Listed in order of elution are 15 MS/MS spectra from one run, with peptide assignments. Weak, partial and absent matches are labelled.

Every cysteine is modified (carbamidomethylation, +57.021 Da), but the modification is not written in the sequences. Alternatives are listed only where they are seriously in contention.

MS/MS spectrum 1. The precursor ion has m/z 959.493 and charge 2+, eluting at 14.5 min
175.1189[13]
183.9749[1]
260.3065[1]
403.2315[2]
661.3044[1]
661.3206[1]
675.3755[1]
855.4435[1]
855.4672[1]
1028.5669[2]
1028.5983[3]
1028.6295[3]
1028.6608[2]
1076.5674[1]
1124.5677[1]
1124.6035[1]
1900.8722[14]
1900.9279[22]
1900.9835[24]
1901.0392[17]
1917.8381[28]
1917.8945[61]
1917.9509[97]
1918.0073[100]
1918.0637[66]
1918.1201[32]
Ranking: unidentified
Neutral mass: 1916.971 Da

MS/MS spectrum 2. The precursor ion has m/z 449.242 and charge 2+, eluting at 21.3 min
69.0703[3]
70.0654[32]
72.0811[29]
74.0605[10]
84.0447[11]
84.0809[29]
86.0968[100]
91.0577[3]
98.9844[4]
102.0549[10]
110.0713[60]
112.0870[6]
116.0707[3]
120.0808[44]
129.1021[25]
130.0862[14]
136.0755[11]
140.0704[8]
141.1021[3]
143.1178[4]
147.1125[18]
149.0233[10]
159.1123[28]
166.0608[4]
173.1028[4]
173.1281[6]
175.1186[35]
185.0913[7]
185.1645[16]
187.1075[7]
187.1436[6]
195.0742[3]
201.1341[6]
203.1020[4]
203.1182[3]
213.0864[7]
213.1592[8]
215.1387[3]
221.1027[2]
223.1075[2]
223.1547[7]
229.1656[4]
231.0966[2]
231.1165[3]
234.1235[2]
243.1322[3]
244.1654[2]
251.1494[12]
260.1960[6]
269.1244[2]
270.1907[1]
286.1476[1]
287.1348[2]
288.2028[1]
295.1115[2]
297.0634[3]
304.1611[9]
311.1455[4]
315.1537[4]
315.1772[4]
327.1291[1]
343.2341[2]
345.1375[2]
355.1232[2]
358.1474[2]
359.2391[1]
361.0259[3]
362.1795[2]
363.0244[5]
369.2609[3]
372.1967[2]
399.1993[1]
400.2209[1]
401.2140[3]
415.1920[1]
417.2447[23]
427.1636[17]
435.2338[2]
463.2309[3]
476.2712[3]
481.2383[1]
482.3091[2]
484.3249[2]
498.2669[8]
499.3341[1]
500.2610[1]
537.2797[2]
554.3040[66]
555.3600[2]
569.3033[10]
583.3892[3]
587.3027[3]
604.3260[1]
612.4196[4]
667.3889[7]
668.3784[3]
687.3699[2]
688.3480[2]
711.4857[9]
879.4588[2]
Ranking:
  ETIHLER [good, 85%]
Monoisotopic mass: 896.4716 Da
Neutral mass: 896.469 Da
Fragment annotation: Imm-T 74.0605; Imm-E-H2O 84.0447; Imm-L/I 86.0968; a1 102.0549; Imm-H 110.0713; Imm-R-NH3 112.0870; y1 175.1186; a2 203.1020; b2-H2O 213.0864; b2 231.0966; y2-H2O 286.1476; y2-NH3 287.1348; y2 304.1611; y3-NH3 400.2209; y3 417.2447; b4-H2O 463.2309; b4 481.2383; y4-NH3 537.2797; y4 554.3040; y5 667.3889
Likely co-fragmented peptide: SVVLRPVK (2+, m/z 449.30): y1 147.1125; b2 187.1075; y3 343.2341; y4 499.3341; b5 555.3600; y5 612.4196; y6 711.4857

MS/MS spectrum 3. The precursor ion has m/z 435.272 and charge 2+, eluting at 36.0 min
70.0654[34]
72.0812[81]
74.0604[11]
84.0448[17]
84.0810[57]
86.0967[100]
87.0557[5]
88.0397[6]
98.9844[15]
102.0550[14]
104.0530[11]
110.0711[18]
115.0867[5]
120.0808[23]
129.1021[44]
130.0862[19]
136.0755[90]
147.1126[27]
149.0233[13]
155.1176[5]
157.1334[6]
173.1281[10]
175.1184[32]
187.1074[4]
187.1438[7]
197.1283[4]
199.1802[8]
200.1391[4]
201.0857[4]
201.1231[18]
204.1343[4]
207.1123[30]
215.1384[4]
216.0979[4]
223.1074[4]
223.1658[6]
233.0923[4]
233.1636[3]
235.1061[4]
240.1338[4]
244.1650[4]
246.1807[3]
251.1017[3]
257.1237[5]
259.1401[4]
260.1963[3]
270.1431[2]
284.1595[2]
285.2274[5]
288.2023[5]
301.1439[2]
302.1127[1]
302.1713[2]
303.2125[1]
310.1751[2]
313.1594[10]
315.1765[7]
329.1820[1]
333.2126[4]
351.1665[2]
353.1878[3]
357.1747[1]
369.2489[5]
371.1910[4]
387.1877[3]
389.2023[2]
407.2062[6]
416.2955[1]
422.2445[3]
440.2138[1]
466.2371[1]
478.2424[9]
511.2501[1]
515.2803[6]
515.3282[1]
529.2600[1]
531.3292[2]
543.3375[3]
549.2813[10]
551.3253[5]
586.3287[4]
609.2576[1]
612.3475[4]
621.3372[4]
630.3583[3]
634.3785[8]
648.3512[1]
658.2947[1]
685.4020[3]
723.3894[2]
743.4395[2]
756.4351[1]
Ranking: none found
Neutral mass: 868.529 Da

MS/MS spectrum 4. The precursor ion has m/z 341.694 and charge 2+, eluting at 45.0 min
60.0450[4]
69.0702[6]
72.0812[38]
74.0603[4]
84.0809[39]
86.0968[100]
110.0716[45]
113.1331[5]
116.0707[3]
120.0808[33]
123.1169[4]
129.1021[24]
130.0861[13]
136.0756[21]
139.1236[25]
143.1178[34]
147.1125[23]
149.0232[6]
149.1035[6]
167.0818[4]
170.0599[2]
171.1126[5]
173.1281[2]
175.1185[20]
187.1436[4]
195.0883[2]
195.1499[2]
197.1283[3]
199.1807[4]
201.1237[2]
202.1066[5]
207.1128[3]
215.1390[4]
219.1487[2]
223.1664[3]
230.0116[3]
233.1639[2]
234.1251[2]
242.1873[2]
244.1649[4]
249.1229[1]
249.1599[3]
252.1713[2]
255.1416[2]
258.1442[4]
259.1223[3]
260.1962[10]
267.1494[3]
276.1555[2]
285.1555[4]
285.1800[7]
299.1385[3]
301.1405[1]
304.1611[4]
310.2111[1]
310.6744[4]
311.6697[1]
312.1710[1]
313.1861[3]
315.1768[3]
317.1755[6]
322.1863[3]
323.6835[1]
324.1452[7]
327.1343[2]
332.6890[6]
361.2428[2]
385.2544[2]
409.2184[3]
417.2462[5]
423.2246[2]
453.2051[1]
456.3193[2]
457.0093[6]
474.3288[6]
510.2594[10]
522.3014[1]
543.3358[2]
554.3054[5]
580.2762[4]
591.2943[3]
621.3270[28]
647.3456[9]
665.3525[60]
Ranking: not identified
Neutral mass: 681.373 Da

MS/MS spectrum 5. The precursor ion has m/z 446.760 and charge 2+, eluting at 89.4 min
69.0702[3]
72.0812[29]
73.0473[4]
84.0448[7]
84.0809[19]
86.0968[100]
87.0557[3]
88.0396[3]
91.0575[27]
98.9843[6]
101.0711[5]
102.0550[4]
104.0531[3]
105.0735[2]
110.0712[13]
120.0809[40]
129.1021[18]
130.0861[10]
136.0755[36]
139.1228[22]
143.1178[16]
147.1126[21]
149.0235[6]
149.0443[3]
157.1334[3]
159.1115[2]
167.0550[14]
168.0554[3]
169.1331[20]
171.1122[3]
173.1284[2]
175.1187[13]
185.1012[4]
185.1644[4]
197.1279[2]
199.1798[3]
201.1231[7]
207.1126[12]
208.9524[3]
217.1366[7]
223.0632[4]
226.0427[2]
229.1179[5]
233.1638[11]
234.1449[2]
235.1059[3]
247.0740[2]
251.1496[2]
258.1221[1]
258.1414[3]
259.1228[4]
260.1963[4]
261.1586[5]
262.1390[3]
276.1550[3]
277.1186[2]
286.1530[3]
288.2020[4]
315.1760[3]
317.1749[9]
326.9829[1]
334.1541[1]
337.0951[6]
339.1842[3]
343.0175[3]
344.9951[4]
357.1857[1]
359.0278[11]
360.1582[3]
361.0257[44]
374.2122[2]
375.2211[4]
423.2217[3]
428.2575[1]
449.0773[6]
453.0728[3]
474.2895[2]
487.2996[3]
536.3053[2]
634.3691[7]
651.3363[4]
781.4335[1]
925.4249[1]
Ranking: not identified
Neutral mass: 891.505 Da

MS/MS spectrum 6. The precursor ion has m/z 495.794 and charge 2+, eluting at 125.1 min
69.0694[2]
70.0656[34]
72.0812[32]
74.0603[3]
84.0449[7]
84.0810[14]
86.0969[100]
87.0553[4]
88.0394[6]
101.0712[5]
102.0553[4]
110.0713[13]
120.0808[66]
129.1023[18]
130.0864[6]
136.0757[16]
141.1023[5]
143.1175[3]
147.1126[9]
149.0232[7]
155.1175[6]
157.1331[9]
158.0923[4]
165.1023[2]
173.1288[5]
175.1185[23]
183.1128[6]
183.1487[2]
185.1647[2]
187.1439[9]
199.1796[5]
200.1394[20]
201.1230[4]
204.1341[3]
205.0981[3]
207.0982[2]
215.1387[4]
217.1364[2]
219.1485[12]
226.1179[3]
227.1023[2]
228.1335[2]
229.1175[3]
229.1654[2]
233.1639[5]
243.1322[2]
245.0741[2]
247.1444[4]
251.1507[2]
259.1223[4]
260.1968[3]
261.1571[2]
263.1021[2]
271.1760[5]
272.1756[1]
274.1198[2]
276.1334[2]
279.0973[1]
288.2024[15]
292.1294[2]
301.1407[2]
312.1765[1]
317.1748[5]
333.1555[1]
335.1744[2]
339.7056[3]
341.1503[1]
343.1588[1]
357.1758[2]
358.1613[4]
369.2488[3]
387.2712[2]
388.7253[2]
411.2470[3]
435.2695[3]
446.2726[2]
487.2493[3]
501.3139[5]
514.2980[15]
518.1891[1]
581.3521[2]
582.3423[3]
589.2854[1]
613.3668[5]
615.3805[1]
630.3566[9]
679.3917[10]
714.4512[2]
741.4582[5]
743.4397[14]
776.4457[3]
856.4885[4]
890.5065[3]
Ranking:
  VFLENVIR at M+1 [good, 90%]
Monoisotopic mass: 988.5706 Da
Neutral mass: 989.573 Da (M+1 peak)
Fragment annotation: Imm-V 72.0812; Imm-E-H2O 84.0449; Imm-L/I 86.0969; Imm-N 87.0553; Imm-E 102.0553; Imm-F 120.0808; y1-NH3 158.0923; y1 175.1185; int. LE-CO 215.1387; a2 219.1485; int. FL-CO 233.1639; int. LE 243.1322; b2 247.1444; int. FL 261.1571; y2-NH3 271.1760; y2 288.2024; int. ENV 343.1588; int. LEN 357.1758; y3 387.2712; y4 501.3139; y5 630.3566; y6 743.4397; y7 890.5065
Likely co-fragmented peptide: NIFGSLDKVPELR (3+, m/z 496.61): b2 228.1335; y4 514.2980; y5 613.3668; y6 741.4582; y7 856.4885

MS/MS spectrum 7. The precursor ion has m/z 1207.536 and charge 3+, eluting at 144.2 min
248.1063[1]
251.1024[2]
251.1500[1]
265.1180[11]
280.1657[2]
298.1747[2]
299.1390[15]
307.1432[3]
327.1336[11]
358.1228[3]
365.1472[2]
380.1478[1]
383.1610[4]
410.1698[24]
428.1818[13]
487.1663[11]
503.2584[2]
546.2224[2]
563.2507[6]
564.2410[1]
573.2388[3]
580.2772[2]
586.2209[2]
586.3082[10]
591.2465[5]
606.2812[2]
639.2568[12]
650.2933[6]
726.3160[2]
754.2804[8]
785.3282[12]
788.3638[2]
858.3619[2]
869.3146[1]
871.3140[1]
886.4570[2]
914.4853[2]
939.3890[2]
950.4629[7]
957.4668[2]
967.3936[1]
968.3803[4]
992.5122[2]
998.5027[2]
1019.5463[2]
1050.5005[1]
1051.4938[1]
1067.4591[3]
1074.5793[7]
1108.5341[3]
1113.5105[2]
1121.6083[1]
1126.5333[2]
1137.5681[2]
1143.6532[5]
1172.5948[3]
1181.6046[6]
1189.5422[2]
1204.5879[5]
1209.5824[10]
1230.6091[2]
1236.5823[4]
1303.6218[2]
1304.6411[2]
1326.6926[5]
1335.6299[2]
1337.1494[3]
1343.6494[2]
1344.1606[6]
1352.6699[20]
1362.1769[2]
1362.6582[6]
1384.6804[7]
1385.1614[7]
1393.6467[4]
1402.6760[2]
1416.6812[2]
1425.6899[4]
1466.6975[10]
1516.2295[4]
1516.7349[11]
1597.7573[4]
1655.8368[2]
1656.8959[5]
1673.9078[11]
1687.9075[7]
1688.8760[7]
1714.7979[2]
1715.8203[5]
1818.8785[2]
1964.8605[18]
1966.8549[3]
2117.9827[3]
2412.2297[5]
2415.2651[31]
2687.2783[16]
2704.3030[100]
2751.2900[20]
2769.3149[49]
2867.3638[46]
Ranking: unassigned
Neutral mass: 3619.586 Da

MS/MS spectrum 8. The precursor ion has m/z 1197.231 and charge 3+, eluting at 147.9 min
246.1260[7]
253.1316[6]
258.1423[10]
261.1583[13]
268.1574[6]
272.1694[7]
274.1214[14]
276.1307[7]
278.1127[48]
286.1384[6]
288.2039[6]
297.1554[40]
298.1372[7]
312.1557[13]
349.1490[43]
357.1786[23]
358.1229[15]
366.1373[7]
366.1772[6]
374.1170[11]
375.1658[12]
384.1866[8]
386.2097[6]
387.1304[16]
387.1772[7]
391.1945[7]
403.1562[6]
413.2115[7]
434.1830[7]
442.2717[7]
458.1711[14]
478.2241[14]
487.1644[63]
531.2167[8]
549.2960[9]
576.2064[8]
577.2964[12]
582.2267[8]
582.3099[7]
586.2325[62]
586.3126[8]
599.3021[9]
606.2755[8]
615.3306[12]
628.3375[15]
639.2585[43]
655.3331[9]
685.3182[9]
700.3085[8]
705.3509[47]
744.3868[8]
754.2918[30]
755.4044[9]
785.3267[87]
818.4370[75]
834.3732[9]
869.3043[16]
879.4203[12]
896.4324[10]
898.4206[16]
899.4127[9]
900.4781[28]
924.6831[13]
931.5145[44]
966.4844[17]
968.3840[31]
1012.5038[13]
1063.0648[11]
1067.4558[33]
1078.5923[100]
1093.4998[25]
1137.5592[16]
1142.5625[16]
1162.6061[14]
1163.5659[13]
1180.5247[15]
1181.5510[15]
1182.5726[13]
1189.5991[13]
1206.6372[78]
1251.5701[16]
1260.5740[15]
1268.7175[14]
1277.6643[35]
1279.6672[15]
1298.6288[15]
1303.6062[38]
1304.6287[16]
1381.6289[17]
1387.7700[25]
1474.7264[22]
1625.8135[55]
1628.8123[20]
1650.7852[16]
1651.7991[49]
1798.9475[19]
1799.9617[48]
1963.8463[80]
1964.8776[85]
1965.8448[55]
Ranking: unassigned
Neutral mass: 3588.671 Da

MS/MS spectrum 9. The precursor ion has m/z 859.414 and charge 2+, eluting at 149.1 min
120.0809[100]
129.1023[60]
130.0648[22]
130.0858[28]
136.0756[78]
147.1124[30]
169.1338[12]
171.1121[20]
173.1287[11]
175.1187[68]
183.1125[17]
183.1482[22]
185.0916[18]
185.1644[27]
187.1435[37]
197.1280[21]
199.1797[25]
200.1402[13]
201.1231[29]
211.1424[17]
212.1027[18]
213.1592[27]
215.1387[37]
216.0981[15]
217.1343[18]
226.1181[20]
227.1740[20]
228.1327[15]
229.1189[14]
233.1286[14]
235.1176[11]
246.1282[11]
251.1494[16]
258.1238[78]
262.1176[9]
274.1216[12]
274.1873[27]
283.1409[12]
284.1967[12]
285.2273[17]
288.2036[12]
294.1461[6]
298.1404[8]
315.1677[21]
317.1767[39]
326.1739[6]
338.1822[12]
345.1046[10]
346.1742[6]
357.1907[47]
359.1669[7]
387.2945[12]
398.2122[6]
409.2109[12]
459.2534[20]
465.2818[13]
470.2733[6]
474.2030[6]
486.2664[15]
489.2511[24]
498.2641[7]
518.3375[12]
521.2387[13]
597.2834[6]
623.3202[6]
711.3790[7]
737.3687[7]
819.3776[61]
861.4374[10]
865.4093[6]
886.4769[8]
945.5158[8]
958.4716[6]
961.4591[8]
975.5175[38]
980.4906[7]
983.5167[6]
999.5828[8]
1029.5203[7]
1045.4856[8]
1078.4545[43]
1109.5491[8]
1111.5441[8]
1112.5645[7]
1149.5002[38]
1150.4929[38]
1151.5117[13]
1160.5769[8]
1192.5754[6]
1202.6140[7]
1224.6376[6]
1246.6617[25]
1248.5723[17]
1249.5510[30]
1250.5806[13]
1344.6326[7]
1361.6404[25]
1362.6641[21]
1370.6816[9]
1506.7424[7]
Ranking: unknown
Neutral mass: 1716.813 Da

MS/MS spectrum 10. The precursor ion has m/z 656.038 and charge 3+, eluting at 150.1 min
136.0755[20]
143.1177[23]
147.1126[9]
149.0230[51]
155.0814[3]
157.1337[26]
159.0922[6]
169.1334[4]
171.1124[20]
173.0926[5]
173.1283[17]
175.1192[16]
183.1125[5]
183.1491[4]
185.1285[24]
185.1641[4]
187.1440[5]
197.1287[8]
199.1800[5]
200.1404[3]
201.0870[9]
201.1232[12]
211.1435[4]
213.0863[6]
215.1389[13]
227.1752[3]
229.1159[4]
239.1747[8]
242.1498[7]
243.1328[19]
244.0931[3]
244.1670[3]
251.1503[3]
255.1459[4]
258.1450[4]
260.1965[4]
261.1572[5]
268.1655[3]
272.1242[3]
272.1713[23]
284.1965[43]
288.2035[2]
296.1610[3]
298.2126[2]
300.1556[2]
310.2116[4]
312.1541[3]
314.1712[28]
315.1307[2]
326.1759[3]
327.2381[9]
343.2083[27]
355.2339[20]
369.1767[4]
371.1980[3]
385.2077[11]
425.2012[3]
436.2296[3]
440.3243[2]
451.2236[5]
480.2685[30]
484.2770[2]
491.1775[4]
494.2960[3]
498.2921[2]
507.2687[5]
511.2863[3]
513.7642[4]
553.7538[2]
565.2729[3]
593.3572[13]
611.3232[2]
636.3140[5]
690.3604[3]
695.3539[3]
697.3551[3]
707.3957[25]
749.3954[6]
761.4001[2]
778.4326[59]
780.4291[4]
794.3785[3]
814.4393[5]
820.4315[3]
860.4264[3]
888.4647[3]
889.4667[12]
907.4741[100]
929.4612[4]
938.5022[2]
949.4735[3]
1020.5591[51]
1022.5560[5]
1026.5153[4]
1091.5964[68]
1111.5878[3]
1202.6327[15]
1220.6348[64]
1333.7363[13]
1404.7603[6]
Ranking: unassigned
Neutral mass: 1965.092 Da

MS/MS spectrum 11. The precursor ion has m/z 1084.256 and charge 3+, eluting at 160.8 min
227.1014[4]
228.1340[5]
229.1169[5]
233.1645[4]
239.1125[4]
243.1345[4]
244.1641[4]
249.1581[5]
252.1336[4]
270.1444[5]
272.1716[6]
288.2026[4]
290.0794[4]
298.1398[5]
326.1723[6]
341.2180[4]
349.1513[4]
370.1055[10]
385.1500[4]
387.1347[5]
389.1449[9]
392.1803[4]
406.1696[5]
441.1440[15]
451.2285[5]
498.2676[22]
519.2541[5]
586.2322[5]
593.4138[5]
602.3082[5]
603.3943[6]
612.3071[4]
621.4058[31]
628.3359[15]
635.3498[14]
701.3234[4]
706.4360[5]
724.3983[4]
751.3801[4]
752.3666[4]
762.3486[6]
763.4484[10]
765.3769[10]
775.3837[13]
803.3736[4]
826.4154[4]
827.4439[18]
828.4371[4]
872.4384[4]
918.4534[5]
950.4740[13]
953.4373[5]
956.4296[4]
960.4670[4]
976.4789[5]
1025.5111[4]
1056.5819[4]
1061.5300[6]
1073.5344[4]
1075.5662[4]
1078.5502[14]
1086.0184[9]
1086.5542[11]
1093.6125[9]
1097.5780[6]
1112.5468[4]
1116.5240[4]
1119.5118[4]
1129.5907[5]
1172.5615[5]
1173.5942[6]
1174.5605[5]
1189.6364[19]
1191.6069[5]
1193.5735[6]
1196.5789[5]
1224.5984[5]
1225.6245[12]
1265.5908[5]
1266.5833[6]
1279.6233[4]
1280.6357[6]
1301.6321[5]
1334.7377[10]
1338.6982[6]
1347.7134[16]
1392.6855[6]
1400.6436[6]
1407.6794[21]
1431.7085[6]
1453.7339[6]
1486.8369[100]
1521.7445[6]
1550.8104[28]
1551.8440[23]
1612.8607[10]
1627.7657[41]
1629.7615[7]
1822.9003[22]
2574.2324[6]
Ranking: none found
Neutral mass: 3249.746 Da

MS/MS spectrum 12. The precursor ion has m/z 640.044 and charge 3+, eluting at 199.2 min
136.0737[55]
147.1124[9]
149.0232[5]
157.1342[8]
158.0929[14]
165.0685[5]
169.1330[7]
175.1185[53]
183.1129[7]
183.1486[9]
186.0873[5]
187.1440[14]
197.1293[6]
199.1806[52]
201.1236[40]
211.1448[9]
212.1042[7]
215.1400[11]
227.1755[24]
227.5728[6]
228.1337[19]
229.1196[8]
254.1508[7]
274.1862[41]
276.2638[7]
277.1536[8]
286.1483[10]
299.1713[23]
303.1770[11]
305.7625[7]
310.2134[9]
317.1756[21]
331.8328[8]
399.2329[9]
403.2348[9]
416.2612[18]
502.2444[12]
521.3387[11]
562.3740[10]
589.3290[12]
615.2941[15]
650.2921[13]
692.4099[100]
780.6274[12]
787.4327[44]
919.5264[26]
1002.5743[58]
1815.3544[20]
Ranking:
  IITIINAIM[Oxidation]QVYLIQR [good, 90%]
Monoisotopic mass: 1917.1121 Da
Neutral mass: 1917.110 Da
Fragment annotation: Imm-Y 136.0737; y1-NH3 158.0929; y1 175.1185; int. NA 186.0873; int. IT-CO 187.1440; int. IT-H2O 197.1293; a2 199.1806; int. IT 215.1400; b2 227.1755; int. IN 228.1337; int. YL 277.1536; y2-NH3 286.1483; int. INA 299.1713; y2 303.1770; b3-H2O 310.2134; y3-NH3 399.2329; y3 416.2612; y5 692.4099; y13-NH3^2+ 787.4327; y7 919.5264; y8-CH4SO 1002.5743

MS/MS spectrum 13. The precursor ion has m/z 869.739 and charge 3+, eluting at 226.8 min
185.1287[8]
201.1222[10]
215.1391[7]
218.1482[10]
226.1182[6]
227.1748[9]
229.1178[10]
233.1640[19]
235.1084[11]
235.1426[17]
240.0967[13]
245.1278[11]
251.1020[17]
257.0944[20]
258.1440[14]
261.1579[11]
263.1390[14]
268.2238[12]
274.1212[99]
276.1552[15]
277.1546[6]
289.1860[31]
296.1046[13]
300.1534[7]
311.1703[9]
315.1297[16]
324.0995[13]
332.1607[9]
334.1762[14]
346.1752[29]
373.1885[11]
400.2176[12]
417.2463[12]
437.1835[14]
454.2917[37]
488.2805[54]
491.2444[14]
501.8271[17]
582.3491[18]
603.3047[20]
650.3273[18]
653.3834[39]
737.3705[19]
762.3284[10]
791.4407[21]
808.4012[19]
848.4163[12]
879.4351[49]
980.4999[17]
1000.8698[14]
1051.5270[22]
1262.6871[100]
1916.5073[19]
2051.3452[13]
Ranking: no confident match
Neutral mass: 2606.195 Da

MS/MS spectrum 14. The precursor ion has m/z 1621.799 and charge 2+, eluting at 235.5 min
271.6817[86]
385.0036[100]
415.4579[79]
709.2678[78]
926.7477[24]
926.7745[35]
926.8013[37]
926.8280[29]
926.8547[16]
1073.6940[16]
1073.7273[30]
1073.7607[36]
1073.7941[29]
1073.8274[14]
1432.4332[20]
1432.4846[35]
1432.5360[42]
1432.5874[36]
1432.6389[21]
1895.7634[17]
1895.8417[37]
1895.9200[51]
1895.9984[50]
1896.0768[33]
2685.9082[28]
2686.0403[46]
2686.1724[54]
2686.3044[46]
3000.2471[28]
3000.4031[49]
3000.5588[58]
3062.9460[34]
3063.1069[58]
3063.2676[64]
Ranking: no reliable match
Neutral mass: 3241.583 Da

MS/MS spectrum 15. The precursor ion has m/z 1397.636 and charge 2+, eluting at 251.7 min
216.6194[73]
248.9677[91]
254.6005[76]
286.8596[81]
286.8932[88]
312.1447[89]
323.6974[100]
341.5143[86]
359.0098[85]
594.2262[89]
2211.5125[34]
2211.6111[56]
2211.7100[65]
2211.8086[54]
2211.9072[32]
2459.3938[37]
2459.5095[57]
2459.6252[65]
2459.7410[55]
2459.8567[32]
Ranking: unknown
Neutral mass: 2793.257 Da

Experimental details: Sample species: Schistosoma mansoni. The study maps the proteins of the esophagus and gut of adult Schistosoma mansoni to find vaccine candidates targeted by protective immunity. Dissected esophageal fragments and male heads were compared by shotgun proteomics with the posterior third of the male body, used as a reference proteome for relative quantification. Sample details: material: male posterior third (back end); time: adult, 45 days after mouse infection; sex: male. Digested with trypsin.